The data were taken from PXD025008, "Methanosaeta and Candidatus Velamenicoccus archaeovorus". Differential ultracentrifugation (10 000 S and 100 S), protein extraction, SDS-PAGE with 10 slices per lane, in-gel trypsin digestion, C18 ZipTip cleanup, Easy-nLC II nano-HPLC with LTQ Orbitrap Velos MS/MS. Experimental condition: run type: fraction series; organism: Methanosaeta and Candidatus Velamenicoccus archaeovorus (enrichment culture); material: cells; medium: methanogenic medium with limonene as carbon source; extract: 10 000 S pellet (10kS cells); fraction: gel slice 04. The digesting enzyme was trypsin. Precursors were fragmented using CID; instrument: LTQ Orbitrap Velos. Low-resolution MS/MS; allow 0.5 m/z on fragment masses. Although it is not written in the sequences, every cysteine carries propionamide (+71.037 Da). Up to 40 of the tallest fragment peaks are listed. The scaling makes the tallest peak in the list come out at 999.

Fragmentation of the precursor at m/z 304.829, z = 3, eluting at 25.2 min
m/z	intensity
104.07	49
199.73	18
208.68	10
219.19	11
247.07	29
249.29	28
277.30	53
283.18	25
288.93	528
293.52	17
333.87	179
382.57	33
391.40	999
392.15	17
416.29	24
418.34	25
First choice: MDIHQLR
Conf.: 99%
Chemical formula: C38H65N13O11S | Matched intensity: 64% | Backbone bonds with an ion: 4 of 6 | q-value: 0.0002 | Measured neutral mass: 911.465 Da
Peak labels: y(3) at 416.29 | y(4)(2+) at 277.30 | y(5)(2+) at 333.87 | y(6)(2+) at 391.40 | b(2) at 247.07 | b(4)(2+) at 249.29